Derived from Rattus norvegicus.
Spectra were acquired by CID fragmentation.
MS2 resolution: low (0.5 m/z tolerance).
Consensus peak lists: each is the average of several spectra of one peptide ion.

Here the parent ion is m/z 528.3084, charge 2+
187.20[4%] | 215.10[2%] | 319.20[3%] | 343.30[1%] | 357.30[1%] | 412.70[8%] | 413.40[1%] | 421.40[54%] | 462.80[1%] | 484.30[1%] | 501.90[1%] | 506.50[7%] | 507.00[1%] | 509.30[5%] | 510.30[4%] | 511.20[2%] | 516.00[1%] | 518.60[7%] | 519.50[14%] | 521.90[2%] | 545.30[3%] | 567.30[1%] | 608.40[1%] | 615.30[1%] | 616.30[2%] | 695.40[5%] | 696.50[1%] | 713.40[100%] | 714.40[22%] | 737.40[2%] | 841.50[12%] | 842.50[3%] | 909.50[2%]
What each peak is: y3 319.20, y5 545.30, y7 713.40, y8 841.50, y8²⁺ 421.40, b6 608.40, b7 737.40, b9 909.50, y7-H2O 695.40, a2 187.20, precursor-H2O²⁺ 519.50, y7-H2O 13C 696.50, y7 13C 714.40, y8 13C 842.50
Candidates, best first:
1) TIKPAPETAK (99%)
Calculated mass: 1054.6023 Da | Share of listed intensity explained: 82% | Cleavages seen: 6 of 9 | Source protein: Complement C3 (C3, P01026) | Location: 1366-1375 | Taxon: Rattus norvegicus